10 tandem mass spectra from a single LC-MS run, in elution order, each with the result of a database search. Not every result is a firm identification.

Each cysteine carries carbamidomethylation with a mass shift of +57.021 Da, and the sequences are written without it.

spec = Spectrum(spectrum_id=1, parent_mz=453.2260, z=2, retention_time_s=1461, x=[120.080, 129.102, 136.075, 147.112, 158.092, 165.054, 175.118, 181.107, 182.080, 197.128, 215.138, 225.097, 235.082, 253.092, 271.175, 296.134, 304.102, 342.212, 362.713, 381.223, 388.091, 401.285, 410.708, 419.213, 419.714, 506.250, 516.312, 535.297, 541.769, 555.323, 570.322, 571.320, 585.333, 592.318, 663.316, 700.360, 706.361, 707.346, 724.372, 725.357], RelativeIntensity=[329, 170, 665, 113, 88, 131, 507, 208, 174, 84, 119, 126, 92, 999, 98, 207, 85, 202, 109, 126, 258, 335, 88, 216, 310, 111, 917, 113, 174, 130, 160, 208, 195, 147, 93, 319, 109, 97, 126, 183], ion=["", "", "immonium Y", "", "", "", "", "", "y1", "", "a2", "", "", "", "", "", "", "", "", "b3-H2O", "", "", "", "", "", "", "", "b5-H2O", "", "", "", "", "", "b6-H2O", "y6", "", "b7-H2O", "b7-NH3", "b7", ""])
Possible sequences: {"EIRPGGNY": "about even"}

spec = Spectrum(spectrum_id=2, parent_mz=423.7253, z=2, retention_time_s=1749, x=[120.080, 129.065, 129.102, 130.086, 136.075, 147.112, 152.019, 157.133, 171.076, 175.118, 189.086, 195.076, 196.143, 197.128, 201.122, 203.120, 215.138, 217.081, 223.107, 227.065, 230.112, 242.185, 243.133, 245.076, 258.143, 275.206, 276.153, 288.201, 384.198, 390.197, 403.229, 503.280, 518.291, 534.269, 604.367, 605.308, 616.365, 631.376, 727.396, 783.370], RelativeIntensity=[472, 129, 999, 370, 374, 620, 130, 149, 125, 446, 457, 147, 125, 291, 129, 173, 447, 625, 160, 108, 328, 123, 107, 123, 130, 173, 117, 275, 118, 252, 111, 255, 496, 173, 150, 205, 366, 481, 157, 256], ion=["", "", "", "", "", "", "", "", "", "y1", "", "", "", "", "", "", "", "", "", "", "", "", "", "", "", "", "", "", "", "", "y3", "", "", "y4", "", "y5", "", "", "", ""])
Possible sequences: {"QLAMVER": "more likely than not"}

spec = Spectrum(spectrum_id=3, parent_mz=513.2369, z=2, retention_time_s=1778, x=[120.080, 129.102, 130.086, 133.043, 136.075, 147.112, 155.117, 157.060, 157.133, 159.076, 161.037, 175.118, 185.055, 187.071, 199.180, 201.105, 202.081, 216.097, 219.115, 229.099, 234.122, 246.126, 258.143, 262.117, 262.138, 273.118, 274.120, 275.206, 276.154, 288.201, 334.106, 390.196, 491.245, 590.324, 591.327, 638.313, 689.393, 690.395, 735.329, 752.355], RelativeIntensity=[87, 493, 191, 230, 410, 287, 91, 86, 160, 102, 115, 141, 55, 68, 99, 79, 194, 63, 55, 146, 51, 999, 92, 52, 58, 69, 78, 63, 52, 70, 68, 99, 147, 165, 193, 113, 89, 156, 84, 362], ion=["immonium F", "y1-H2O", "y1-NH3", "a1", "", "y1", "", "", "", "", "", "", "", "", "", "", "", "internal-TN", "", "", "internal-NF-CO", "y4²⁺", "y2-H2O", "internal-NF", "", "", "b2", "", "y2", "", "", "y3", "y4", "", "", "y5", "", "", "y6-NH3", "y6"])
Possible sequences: {"CINFTNEK": "almost certain"}
Elemental formula: C43H68N12O15S; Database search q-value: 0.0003; Order not fixed by the main ion series: C1-I2

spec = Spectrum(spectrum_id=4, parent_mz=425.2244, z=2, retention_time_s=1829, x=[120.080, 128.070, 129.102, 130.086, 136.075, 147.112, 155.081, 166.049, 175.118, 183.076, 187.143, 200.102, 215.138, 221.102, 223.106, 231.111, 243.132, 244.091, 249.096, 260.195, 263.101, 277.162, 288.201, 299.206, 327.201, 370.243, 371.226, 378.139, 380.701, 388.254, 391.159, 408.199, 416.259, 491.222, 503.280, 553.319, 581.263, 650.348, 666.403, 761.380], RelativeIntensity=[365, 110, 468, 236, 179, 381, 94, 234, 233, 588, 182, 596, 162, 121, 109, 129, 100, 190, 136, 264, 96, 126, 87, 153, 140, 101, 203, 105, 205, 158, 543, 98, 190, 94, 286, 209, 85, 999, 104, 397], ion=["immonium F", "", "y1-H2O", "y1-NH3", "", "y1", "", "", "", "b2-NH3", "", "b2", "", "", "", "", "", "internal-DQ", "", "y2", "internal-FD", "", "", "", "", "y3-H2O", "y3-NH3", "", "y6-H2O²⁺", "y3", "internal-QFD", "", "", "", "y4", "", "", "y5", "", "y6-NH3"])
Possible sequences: {"AQFDQLK": "almost certain"}
Elemental formula: C38H60N10O12; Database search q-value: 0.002; Organism: Mus musculus; Order not fixed by the main ion series: A1-Q2

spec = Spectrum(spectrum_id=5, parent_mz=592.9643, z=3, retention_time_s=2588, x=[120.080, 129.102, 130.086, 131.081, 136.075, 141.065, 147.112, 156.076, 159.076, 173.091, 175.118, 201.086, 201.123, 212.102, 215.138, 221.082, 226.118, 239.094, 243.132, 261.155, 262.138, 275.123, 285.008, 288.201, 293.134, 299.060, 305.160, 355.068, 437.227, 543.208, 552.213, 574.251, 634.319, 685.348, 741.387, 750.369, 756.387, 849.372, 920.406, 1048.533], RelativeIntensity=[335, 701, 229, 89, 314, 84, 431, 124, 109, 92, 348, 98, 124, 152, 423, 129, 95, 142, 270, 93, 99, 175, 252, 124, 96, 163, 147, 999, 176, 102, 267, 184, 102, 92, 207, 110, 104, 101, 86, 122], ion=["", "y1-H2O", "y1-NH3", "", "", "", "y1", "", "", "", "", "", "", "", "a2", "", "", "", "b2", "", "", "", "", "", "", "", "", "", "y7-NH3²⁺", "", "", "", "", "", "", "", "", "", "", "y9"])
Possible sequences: {"LEEAGGATSAQIEMNKK": "about even"}

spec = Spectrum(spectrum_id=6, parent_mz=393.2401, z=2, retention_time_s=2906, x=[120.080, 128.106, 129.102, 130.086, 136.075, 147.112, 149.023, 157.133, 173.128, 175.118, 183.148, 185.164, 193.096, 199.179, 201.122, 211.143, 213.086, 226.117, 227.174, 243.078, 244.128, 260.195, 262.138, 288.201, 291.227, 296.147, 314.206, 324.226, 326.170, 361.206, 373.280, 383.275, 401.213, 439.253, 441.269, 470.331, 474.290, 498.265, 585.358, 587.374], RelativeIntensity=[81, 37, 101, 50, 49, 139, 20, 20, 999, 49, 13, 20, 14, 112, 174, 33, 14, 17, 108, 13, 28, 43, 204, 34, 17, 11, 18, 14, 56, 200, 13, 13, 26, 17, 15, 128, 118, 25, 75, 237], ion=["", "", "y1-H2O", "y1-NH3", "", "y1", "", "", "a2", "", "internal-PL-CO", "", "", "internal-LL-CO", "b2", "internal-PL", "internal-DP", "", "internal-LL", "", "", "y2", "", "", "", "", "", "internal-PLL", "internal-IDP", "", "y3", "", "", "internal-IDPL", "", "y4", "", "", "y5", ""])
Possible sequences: {"SIDPLLK": "almost certain"}
Elemental formula: C36H64N8O11; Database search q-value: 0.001; Organism: Mus musculus; Order not fixed by the main ion series: S1-I2

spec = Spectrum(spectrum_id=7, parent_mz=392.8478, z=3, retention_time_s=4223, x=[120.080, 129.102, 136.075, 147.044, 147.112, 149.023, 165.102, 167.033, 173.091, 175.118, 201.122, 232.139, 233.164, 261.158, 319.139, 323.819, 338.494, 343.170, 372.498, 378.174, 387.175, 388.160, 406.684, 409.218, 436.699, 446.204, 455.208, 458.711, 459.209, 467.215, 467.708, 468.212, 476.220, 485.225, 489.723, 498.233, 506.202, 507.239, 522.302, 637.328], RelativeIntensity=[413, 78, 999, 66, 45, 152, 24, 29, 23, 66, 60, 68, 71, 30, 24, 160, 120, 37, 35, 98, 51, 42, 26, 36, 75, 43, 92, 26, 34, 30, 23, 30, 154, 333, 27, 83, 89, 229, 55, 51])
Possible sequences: unidentified

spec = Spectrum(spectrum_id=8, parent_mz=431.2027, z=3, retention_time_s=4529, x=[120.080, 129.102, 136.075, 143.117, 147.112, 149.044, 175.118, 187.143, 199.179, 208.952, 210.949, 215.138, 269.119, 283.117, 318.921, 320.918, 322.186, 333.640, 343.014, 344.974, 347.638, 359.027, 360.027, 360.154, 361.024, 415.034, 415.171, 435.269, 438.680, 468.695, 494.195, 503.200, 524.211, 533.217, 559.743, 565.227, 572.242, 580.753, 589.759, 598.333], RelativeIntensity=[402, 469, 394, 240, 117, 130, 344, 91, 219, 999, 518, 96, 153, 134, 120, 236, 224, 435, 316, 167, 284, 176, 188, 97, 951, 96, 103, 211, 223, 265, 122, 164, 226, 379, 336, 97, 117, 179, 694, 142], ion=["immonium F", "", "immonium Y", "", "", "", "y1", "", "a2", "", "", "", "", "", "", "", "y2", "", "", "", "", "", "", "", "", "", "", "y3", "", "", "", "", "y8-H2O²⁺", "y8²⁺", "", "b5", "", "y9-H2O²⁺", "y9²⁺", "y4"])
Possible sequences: {"LIEGNEYIFR plus a calcium ion in place of two protons (+37.947 Da), site not determined": "about even", "LLEGNEYIFR + a calcium ion in place of two protons (+37.947 Da) (site open)": "about even"}
Mass alone cannot separate the I and L versions.

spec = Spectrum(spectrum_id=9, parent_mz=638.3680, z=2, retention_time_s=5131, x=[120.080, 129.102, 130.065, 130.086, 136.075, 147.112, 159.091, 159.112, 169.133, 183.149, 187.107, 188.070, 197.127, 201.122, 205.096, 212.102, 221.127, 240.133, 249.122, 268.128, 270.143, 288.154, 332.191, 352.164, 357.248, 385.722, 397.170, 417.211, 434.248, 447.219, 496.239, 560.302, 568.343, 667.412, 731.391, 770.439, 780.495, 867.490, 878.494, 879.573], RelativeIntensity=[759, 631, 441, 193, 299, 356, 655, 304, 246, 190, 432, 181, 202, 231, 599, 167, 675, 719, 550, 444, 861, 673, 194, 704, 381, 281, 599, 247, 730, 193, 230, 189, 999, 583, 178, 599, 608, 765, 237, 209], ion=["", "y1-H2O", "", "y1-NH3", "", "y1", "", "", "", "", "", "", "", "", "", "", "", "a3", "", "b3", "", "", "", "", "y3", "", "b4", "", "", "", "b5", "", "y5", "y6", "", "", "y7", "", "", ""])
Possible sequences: {"D(-18.01)GLEVIVPNPIK": "highly likely"}
Elemental formula: C59H98N14O17; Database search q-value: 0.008; Organism: Mus musculus; Order not fixed by the main ion series: D1-L3, P8-N9, P10-I11

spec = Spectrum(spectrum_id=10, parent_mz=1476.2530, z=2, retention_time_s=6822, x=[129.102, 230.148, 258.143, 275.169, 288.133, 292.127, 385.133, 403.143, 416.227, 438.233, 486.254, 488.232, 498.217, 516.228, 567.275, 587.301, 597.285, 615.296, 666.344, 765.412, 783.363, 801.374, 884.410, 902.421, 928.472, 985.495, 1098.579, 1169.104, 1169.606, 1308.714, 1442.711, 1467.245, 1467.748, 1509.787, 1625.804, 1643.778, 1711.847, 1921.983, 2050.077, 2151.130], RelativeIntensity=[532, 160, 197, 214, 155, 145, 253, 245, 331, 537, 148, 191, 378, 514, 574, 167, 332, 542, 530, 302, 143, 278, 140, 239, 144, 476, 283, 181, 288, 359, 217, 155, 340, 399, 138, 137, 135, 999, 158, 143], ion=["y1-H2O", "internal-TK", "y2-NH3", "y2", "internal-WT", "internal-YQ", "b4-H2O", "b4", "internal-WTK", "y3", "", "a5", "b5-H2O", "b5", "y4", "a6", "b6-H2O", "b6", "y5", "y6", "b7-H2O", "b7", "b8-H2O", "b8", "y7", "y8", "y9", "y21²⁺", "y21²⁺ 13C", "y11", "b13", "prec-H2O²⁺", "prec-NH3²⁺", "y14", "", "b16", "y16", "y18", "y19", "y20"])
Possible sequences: {"ESADLVWTKPLSDGGSPILGYVVEYQK": "almost certain"}
Elemental formula: C135H207N31O43; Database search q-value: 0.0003; Organism: Mus musculus; Order not fixed by the main ion series: E1-D4, P10-L11, S12-D13, G14-S16, P17-I18, Q26-K27

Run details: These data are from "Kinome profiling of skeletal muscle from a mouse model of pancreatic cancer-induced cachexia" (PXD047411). Source organism: Mus musculus. The study examines how pancreatic cancer-induced cachexia changes the active kinome of skeletal muscle. Mice received orthotopic pancreatic cancer cells or a sham surgery. Quadriceps muscle was collected when tumour-bearing mice showed cachexia and was profiled by kinase inhibitor bead enrichment and LC-MS/MS. Sample details: strain: C57BL/6J; material: quadriceps muscle; extract: multiplexed kinase inhibitor bead enrichment. Enzyme: trypsin. The instrument was Q Exactive HF, and the fragmentation method was HCD.